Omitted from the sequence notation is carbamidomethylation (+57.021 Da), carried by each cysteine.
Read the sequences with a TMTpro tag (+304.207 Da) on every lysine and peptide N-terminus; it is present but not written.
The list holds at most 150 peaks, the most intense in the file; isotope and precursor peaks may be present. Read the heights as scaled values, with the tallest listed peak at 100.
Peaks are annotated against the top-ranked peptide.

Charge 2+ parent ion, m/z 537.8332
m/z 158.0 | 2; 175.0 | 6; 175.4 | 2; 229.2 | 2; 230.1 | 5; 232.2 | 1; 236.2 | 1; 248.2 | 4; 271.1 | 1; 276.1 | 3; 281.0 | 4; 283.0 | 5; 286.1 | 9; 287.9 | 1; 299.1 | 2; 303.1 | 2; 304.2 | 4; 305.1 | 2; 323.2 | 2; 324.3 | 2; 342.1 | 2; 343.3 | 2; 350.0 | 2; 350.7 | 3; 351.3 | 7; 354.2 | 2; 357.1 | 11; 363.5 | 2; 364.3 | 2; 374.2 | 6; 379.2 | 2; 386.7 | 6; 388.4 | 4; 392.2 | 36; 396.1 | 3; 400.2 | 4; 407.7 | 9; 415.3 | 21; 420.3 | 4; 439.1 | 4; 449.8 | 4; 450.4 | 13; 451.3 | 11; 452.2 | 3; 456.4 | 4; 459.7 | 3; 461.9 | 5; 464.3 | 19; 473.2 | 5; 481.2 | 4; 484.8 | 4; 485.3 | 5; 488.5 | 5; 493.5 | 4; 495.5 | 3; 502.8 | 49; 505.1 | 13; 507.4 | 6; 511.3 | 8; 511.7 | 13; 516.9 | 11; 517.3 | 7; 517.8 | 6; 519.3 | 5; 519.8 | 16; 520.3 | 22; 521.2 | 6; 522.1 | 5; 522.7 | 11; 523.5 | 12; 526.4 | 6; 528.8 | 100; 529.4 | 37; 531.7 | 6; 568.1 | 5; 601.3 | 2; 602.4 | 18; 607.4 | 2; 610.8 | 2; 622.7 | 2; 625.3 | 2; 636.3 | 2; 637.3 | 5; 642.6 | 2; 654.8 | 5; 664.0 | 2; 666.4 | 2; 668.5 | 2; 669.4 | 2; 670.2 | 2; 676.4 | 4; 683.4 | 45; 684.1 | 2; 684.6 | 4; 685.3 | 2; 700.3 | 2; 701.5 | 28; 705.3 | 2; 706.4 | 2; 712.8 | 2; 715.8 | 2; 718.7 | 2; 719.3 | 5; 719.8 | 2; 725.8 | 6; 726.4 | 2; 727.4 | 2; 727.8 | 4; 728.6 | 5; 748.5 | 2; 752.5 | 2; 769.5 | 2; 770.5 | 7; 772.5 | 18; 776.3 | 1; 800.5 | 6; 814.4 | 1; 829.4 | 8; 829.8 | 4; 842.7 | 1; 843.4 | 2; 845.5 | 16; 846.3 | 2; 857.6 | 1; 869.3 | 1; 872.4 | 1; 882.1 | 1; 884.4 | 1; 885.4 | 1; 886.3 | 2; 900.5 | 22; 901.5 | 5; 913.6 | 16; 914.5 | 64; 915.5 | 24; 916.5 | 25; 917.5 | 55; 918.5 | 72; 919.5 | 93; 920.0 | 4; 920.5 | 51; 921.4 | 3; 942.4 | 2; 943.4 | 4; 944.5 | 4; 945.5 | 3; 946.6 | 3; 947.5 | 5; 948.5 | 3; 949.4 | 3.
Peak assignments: 175.0 [y1], 374.2 [y4], 473.2 [y5], 683.4 [y7], 392.2 [b1], 602.4 [b3], 701.5 [b4], 772.5 [b5], 829.4 [b6], 900.5 [b7], 286.1 [y3-NH3], 357.1 [y4-NH3], 666.4 [y7-NH3], 364.3 [a1], 528.8 [p-H2O^2], 901.5 [b7+i]
Assignment: SPIVAGAR (99%)
Modified residues: only the fixed ones | Calculated monoisotopic mass: 1073.6518 Da | Error: +0.1 ppm | Bonds covered: 6 of 7 | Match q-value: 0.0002 | From protein: Probable succinyl-diaminopimelate desuccinylase (KY5_0940c, A0A291Q371) | Protein positions: 214-221 | Neutral mass: 1073.652 Da

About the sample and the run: The sample derives from Streptomyces formicae. Sample conditions: material: whole-cell biomass; medium: SFM agar; time: 5 days growth. Protein digestion was performed with trypsin. Fragmentation was carried out by CID, with Orbitrap Eclipse as the instrument. Fragment tolerance: 0.5 m/z.